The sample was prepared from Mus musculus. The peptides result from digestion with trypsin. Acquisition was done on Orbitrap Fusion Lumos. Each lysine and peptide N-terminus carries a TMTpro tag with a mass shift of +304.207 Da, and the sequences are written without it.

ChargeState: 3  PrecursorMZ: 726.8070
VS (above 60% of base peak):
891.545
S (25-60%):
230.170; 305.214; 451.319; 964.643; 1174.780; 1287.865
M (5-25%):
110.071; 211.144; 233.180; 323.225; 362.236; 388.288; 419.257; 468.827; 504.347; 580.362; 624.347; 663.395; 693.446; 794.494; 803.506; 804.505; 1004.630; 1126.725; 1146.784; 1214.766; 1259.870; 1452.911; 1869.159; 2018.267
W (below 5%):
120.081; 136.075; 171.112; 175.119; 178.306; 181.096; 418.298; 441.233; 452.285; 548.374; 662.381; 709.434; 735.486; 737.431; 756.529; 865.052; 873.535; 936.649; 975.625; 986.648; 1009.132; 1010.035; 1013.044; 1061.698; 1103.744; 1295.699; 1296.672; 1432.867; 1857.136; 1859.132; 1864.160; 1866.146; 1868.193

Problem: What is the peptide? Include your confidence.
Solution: {"GGLKPLIPTLEK": "99%"}

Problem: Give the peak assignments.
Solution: {"171.112": "internal GL", "211.144": "internal PL", "305.214": "tag ion", "362.236": "b1", "419.257": "b2", "441.233": "internal PTLE", "451.319": "y1", "504.347": "a3", "580.362": "y2", "693.446": "y3", "756.529": "internal LKPL", "794.494": "y4", "873.535": "y5-H2O", "891.545": "y5", "936.649": "a4", "964.643": "b4", "1004.630": "y6", "1061.698": "b5", "1146.784": "a6", "1174.780": "b6", "1214.766": "y8", "1259.870": "a7", "1287.865": "b7"}

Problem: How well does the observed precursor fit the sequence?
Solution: +1.0 ppm, based on a calculated m/z of 726.8062.

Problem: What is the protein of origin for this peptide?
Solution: Pumilio homolog 3 (Pum3, Q8BKS9), residues 619 to 630.

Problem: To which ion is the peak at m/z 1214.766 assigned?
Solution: Ion y8 is the peak at m/z 1214.766: the last 8 residues (PLIPTLEK), charge 1+.